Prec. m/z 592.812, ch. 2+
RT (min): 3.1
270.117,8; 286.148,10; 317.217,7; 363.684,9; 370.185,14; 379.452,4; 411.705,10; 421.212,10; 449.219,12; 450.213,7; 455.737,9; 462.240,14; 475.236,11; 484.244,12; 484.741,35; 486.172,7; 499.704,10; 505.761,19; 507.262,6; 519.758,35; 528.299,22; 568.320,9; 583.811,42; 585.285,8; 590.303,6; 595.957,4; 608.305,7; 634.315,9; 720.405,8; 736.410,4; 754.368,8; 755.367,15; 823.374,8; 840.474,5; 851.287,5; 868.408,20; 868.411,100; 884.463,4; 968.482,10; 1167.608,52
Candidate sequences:
  ERYPAHNVAK [0.99]
Molecular formula: C52H81N17O15
Explained intensity: 35%
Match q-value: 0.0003
Assigned peaks:
b_2 286.148
y_3 317.217
a_3 421.212
b_3 449.219
b_8-H2O^2+ 475.236
b_8^2+ 484.244
b_9^2+ 519.758
y_9^2+ 528.299
y_5 568.320
precursor-H2O^2+ 583.811
int(PAHNVA) 590.303
y_7 736.410
b_6 754.368
b_7 868.408

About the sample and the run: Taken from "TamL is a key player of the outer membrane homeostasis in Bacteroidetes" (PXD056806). Biological source: Flavobacterium johnsoniae. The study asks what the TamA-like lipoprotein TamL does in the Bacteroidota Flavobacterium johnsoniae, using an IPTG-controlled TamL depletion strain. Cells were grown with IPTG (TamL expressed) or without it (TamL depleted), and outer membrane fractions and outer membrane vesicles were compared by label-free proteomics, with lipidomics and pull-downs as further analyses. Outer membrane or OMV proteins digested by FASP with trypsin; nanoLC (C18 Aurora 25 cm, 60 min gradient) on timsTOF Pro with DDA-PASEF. Sample details: medium: CYE medium. The sample was digested using trypsin. Acquired on timsTOF Pro.